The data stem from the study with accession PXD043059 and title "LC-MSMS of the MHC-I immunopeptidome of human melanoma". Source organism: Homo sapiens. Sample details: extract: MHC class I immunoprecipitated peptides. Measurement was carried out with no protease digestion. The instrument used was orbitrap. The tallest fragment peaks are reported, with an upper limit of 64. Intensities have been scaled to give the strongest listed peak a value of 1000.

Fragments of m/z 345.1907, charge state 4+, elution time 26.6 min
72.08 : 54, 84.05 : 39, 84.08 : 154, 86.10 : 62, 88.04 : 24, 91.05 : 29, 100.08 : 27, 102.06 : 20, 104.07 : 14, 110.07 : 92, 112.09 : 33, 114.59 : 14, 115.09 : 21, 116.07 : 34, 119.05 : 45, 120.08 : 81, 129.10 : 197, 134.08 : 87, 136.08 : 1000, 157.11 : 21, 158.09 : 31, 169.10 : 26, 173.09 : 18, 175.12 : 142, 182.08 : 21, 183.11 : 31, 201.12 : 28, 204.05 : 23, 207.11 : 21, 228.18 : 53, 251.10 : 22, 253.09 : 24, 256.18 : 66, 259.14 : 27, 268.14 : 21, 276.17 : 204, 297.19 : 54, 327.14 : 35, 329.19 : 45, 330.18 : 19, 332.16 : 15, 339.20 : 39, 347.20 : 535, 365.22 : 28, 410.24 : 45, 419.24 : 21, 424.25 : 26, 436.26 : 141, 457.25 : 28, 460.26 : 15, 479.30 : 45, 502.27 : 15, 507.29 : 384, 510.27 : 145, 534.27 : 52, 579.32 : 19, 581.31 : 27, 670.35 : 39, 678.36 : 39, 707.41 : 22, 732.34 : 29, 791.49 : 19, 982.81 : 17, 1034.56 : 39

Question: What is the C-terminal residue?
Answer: That is tyrosine (Y).

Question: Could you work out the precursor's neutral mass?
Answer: By the relation M = (m/z − 1.00728) × 4, M is 1376.734 Da.

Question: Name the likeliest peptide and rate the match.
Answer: RVYDHKLRQY
Confidence: confident, 99%

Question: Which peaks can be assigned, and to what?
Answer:
immonium V 72.08
immonium Q-NH3 84.05
immonium K-NH3 84.08
immonium L/I 86.10
immonium D 88.04
immonium H 110.07
immonium R-NH3 112.09
b(2)-NH3^2 120.08
immonium Y 136.08
y(1) 182.08
a(2) 228.18
b(2) 256.18
b(3) 419.24
b(4) 534.27
y(4) 579.32
y(5) 707.41

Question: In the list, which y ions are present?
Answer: y1, y4 and y5.

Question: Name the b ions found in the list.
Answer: b2, b3 and b4.

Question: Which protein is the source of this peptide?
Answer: Dual specificity tyrosine-phosphorylation-regulated kinase 3 (DYRK3, O43781), residues 225 to 234.

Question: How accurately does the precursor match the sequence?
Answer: The calculated m/z comes out at 345.1901, for an error of +1.7 ppm.